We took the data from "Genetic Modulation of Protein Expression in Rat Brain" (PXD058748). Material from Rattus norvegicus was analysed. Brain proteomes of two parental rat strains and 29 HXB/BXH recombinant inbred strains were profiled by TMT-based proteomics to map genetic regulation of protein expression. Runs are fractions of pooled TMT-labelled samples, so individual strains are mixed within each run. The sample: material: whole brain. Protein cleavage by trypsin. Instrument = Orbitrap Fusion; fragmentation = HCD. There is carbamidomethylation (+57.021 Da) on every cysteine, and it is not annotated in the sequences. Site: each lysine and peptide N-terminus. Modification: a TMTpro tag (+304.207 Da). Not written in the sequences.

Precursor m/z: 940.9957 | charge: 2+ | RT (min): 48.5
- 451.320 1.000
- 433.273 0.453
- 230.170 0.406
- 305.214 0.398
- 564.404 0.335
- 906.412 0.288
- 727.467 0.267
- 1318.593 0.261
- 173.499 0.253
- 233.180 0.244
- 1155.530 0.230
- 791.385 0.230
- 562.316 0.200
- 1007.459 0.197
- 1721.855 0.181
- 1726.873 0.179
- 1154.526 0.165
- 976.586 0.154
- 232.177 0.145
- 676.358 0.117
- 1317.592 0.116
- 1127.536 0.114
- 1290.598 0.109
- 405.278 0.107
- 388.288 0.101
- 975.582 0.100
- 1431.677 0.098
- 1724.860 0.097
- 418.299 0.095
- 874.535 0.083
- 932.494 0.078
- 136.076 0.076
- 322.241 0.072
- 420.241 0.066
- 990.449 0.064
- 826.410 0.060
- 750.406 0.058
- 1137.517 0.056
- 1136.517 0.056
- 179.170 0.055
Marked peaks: y1 +K at 451.320, y2 +I at 564.404, y3 +Y at 727.467, y4 +F at 874.535, y5 +T at 975.582, b1 +Q at 433.273, b2 +E at 562.316, b3 +N at 676.358, b4 +D at 791.385, b5 +D at 906.412, b6 +T at 1007.459, b7 +F at 1154.526, b8 +Y at 1317.592, b7-H2O at 1136.517, a1 at 405.278, imm. Y at 136.076, cleaved tag at 305.214, b7-H2O 13C at 1137.517, b7 13C at 1155.530
Ranking:
  QENDDTFYIK 99%
Modified residues: only the fixed ones; Intensity explained: 61%; Bonds covered: 9 of 9; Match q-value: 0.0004; Protein match: Cellular retinoic acid-binding protein 2 (Crabp2, P51673); Residues: 46-55; Species: Rattus norvegicus